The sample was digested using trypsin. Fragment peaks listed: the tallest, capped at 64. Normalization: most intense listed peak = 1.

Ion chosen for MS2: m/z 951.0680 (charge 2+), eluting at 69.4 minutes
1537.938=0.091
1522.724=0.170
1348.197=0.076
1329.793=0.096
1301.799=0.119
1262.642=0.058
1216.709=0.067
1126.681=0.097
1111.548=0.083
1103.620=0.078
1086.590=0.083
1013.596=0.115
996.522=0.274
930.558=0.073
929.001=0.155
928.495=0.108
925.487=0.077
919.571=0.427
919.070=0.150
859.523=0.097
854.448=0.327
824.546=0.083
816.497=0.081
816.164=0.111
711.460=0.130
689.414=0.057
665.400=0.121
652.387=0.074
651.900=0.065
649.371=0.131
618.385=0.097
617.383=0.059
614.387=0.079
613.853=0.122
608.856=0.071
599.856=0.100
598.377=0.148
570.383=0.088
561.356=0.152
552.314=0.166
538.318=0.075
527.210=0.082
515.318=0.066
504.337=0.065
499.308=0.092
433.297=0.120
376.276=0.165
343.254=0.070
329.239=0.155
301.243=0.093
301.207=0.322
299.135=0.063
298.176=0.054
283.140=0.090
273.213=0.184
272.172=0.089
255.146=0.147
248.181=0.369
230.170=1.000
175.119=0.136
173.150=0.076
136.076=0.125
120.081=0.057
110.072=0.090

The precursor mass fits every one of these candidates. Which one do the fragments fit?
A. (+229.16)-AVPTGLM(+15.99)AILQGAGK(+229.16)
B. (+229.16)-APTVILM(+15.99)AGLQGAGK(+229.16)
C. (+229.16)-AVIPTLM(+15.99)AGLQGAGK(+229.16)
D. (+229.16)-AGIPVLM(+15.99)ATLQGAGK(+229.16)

Answer: B ((+229.16)-APTVILM(+15.99)AGLQGAGK(+229.16)). b and y ions matched in the spectrum: 8 for A, 13 for B, 10 for C and 6 for D.

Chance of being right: 99%
Annotation: tag ion at 230.170 | a1 at 273.213 | int PTV at 298.176 | b1 at 301.207 | y1 at 376.276 | y2 at 433.297 | b3 at 499.308 | y3 at 504.337 | y4 at 561.356 | a4 at 570.383 | b4 at 598.377 | y11²⁺ at 652.387 | y5 at 689.414 | b5 at 711.460 | b6 at 824.546 | y7 at 859.523 | parent-CH4SO²⁺ at 919.070 | y8 at 930.558 | y9-CH4SO at 1013.596 | y10-CH4SO at 1126.681
Looks chimeric with: (+229.16)-VWVFRGEIIPGQEDAAPSNVGQPR/3 at m/z 951.17, with y1 at 175.119 | y2 at 272.172 | b2 at 515.318 | b3 at 614.387 | y8 at 854.448 | y9 at 925.487 | y10 at 996.522 | b7 at 1103.620 | y11 at 1111.548 | b8 at 1216.709 | b9 at 1329.793 | y15 at 1522.724